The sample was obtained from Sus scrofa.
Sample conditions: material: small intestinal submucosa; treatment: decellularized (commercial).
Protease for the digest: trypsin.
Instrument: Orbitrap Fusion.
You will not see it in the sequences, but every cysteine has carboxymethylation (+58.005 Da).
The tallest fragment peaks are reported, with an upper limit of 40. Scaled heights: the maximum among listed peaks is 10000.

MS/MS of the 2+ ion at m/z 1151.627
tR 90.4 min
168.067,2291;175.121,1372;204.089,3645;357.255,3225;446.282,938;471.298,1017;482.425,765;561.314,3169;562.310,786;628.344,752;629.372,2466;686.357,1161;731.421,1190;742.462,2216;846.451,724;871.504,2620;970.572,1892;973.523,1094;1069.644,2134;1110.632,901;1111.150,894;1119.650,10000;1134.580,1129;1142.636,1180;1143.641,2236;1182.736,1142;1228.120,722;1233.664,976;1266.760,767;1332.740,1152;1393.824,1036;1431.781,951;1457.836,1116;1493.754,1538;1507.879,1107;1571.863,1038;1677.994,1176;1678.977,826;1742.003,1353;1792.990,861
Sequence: KAVFN[+0.9840]GLNQM[+15.9949]IVVELGTNPLK
Estimated probability: 99%
Modified residues: deamidation on N5 and oxidation on M10
Chemical formula: C103H172N26O31S
Explained intensity: 62%
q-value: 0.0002
Observed mass: 2301.239 Da
Residues the ladder does not order: K1-F4, G6-L7, G16-T17, P19-K21
Labelled peaks:
168.067,2291 ?;175.121,1372 ?;204.089,3645 ?;357.255,3225 y3;446.282,938 b4;471.298,1017 y4;482.425,765 ?;561.314,3169 b5;562.310,786 ?;628.344,752 ?;629.372,2466 y6;686.357,1161 ?;731.421,1190 b7;742.462,2216 y7;846.451,724 ?;871.504,2620 y8;970.572,1892 y9;973.523,1094 b9;1069.644,2134 y10;1110.632,901 ?;1111.150,894 ?;1119.650,10000 precursor-CH4SO^2+;1134.580,1129 ?;1142.636,1180 precursor-H2O^2+;1143.641,2236 ?;1182.736,1142 y11;1228.120,722 ?;1233.664,976 b11;1266.760,767 ?;1332.740,1152 ?;1393.824,1036 y13-CH4SO;1431.781,951 b13;1457.836,1116 y13;1493.754,1538 ?;1507.879,1107 y14-CH4SO;1571.863,1038 y14;1677.994,1176 ?;1678.977,826 ?;1742.003,1353 ?;1792.990,861 ?